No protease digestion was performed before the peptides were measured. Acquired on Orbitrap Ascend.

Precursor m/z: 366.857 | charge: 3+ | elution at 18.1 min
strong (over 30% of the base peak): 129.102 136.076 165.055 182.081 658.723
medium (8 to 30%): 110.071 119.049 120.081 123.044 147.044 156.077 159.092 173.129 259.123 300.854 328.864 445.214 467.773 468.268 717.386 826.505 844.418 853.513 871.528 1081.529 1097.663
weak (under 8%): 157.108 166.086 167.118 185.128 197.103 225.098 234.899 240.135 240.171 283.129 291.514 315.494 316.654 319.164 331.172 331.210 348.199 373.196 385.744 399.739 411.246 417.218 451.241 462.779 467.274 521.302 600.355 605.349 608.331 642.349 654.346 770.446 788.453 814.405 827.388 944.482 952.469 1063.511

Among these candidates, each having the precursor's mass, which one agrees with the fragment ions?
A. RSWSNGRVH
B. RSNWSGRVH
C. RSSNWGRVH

Best fit: C
Matched b and y ions by option: 4 for A, 4 for B and 7 for C.

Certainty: high, 99%
Identified fragments: 156.077 y1 +H; 411.246 y3 +RV; 468.268 y4 +G; 654.346 y5 +W; 331.172 b3 +RSS; 445.214 b4 +N; 844.418 b7 +WGR; 451.241 y4-NH3; 319.164 y5-NH3(2+); 827.388 b7-NH3; 417.218 a4; 110.071 H immonium; 159.092 W immonium